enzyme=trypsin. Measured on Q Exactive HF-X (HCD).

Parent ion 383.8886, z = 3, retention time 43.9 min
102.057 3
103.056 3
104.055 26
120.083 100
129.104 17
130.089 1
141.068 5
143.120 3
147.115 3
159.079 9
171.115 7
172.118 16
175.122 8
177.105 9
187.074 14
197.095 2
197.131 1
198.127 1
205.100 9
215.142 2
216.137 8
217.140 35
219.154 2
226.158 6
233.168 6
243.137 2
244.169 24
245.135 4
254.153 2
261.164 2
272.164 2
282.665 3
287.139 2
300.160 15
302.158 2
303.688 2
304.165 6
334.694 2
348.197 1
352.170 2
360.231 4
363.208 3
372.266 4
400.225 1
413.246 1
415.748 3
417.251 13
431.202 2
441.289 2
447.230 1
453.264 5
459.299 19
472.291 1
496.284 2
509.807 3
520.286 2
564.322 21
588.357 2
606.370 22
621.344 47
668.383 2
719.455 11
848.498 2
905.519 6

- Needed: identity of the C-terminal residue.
  Lysine, symbol K.

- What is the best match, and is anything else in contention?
  MLGELFSKPK
Confidence: 99%

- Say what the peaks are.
  * 147.115 = y1
* 244.169 = y2
* 372.266 = y3
* 459.299 = y4
* 606.370 = y5
* 303.688 = y5(2+)
* 719.455 = y6
* 360.231 = y6(2+)
* 848.498 = y7
* 905.519 = y8
* 453.264 = y8(2+)
* 509.807 = y9(2+)
* 245.135 = b2
* 302.158 = b3
* 431.202 = b4
* 129.104 = y1-H2O
* 130.089 = y1-NH3
* 226.158 = y2-H2O
* 441.289 = y4-H2O
* 588.357 = y5-H2O
* 415.748 = y7-H2O(2+)
* 217.140 = a2
* 143.120 = LG-CO internal
* 159.079 = GE-CO internal
* 171.115 = LG internal
* 187.074 = GE internal
* 198.127 = SK-H2O internal
* 215.142 = EL-CO internal
* 216.137 = SK internal
* 233.168 = LF-CO internal
* 243.137 = EL internal
* 261.164 = LF internal
* 300.160 = LGE internal
* 348.197 = LFS internal
* 363.208 = FSK internal
* 413.246 = LGEL internal
* 447.230 = GELF internal
* 102.057 = imm(E)
* 104.055 = imm(M)
* 120.083 = imm(F)

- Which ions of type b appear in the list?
  b2, b3 and b4.

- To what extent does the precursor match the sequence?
  The calculated m/z equals 383.8827; accordingly, the error equals +15.3 ppm.

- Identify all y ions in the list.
  y1, y2, y3, y4, y5, y6, y7, y8 and y9.